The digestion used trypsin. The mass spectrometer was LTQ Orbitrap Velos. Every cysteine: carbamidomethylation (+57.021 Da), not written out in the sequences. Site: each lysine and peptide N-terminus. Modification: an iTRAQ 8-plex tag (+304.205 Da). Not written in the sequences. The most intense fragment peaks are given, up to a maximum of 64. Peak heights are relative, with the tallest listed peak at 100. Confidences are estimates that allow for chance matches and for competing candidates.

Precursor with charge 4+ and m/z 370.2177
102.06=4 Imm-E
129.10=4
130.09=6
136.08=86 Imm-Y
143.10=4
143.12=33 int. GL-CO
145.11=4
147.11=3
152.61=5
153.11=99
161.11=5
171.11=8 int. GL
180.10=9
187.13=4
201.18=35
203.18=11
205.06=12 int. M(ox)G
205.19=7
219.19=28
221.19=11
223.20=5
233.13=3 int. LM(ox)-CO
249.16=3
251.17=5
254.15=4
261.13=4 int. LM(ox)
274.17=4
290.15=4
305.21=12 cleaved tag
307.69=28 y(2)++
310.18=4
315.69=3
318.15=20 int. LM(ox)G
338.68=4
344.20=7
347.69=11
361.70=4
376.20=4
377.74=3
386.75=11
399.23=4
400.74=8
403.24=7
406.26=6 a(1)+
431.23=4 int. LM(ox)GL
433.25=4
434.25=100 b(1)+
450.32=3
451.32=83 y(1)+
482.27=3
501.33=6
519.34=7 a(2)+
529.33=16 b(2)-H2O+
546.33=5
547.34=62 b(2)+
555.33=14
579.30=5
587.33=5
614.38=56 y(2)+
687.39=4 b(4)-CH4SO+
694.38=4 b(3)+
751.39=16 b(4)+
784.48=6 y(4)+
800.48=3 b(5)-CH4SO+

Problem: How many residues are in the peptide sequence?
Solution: The peptide has 7 residues.

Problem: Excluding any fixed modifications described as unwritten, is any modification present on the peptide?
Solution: Yes, the following: oxidation on M3.

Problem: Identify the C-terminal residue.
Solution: Lysine, i.e. K.

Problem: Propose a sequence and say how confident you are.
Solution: ELM(ox)GLYK - 99%

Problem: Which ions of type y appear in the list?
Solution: y1, y2 and y4.